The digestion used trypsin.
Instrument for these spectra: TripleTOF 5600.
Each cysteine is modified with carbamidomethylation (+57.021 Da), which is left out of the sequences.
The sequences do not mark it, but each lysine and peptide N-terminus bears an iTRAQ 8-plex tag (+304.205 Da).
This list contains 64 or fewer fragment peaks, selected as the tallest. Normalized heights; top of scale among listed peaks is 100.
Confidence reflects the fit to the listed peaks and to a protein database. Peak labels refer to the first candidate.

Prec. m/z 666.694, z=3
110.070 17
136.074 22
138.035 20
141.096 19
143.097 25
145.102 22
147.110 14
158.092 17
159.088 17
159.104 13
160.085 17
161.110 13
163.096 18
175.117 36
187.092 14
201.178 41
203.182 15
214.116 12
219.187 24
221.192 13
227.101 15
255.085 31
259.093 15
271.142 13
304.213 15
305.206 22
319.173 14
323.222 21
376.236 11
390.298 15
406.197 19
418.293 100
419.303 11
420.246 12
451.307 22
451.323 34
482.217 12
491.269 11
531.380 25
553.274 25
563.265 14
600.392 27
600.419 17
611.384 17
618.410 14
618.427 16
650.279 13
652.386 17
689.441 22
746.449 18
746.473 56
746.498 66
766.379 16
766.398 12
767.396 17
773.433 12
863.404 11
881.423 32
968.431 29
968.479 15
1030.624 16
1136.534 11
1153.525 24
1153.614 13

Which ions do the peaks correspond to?
y1 +R 175.117
y3 +SG 319.173
y4 +S 406.197
y5 +F 553.274
y7 +VN 766.379
y8 +D 881.423
y9 +S 968.431
y11 +NA 1153.525
b1 +I 418.293
b2 +I 531.380
b3 +S 618.410
b4 +A 689.441
b5 +G 746.473
b8 +VNA 1030.624
y1-NH3 158.092
y6-NH3 650.279
y8-H2O 863.404
b3-H2O 600.392
a1 390.298

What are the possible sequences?
IISAGVNASDVNFSSGR (confidence 99%)

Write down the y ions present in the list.
y1, y3, y4, y5, y7, y8, y9 and y11.

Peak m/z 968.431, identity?
m/z 968.431 is labelled y9, which refers to the last 9 residues (SDVNFSSGR), charge 1+.